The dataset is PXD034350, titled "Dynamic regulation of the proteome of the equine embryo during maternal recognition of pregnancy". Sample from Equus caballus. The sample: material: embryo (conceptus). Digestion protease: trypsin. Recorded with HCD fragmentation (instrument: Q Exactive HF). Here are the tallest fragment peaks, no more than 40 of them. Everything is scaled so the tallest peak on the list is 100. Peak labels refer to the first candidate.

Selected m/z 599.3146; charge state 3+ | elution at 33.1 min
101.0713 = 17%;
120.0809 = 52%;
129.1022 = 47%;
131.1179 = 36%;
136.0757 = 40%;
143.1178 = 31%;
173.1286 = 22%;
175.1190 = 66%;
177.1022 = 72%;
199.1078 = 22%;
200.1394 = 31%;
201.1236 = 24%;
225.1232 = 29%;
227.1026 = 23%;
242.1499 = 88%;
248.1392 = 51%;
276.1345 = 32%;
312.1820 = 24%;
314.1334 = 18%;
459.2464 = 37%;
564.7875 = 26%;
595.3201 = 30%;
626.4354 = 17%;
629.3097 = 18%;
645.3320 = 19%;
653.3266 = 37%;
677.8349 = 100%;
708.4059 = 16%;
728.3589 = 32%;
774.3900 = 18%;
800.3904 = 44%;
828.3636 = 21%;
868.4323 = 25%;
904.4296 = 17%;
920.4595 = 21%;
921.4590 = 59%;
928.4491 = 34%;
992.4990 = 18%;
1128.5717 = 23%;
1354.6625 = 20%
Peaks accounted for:
- 175.1190: y1 +R
- 312.1820: y2 +H
- 459.2464: y3 +F
- 653.3266: y4 +H[Carbamidomethyl]
- 800.3904: y5 +F
- 928.4491: y6 +Q
- 1128.5717: y8 +SL
- 564.7875: y8^2
- 629.3097: y9^2 +E
- 1354.6625: y10 +P
- 677.8349: y10^2
- 728.3589: y11^2 +T
- 242.1499: b2 +IQ
- 225.1232: b2-NH3
- 173.1286: int. VT-CO
- 199.1078: int. TP
- 201.1236: int. VT
- 227.1026: int. PE
- 248.1392: int. QF-CO
- 276.1345: int. QF
- 314.1334: int. PES
- 101.0713: Imm-Q
- 120.0809: Imm-F
Peptide candidates:
#1 IQVTPESLQFH[Carbamidomethyl]FHR, probability 90%
Mods: carbamidomethylation on H11 | Elemental formula: C82H122N24O22 | Error: +3.0 ppm | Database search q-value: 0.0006